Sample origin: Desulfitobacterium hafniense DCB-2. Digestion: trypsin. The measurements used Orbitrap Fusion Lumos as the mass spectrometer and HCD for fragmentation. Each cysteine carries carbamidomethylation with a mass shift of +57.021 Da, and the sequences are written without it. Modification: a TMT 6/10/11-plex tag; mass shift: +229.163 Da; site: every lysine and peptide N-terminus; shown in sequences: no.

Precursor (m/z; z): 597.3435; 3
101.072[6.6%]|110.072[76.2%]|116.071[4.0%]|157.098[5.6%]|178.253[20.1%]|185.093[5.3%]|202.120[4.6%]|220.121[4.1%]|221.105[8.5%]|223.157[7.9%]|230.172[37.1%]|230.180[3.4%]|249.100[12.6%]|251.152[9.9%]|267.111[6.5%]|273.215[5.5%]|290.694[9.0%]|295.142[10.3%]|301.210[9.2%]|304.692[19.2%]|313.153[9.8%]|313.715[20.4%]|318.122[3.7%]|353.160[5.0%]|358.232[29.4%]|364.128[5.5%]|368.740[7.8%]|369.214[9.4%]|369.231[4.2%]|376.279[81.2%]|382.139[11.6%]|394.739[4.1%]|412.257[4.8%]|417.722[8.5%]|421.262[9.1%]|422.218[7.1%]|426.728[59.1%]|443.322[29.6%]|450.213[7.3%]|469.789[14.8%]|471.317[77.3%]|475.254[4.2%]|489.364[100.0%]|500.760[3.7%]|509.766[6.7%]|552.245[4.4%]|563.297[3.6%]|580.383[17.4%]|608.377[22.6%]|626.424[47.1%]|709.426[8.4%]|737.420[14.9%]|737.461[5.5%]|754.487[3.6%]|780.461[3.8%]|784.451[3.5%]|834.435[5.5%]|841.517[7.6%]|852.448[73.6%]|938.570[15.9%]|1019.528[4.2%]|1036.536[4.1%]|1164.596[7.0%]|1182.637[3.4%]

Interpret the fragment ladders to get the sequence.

The precursor's neutral mass is 1789.009 Da, given m/z 597.3435 and charge 3+.

The y ions, taken from the C-terminus, build up from water plus a proton (19.018):
y1 376.279: +357.261 = K(+229.16)
y2 489.364: +113.085 = L/I
y3 626.424: +137.060 = H
y4 754.487: +128.063 = Q
y5 841.517: +87.030 = S
y6 938.570: +97.053 = P
y8 1182.637: +244.067 = a gap that fits D + E (order open)
Delta (MH+ - last y): 607.38 = a stretch that the mass alone does not identify

b ladder (N-terminus first), start = proton (1.007):
b1 301.210: +300.203 = A with the terminal +229.16
b2 358.232: +57.022 = G
b3 471.317: +113.085 = L/I
b4 608.377: +137.060 = H
b5 737.420: +129.043 = E
b6 852.448: +115.028 = D
b8 1036.536: +184.088 = a gap that fits P + S (order open)
b9 1164.596: +128.060 = Q
Whole peptide (MH+, less water) minus the last b ion: 607.41 = a stretch that the mass alone does not identify

The peptide that matches is AGLHEDPSQHLK, with a calculated mass of 1788.989 Da. The mass differences alone cannot distinguish L from I.

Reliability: secure, 99%
Fragment ions:
  376.279 y1
  489.364 y2
  626.424 y3
  313.715 y3²⁺
  754.487 y4
  841.517 y5
  421.262 y5²⁺
  938.570 y6
  469.789 y6²⁺
  1182.637 y8
  301.210 b1
  358.232 b2
  471.317 b3
  608.377 b4
  304.692 b4²⁺
  737.420 b5
  369.214 b5²⁺
  852.448 b6
  426.728 b6²⁺
  475.254 b7²⁺
  1036.536 b8
  1164.596 b9
  737.461 y4-NH3
  369.231 y4-NH3²⁺
  412.257 y5-H2O²⁺
  834.435 b6-H2O
  417.722 b6-H2O²⁺
  509.766 b8-H2O²⁺
  273.215 a1
  443.322 a3
  580.383 a4
  709.426 a5
  157.098 internal PS-CO
  185.093 internal PS
  223.157 internal LH-CO
  249.100 internal HE-H2O
  251.152 internal LH
  267.111 internal HE
  295.142 internal PSQ-H2O
  313.153 internal PSQ
  353.160 internal SQH
  364.128 internal HED-H2O
  382.139 internal HED
  450.213 internal PSQH
  563.297 internal PSQHL
  101.072 imm Q
  110.072 imm H
  230.172 intact tag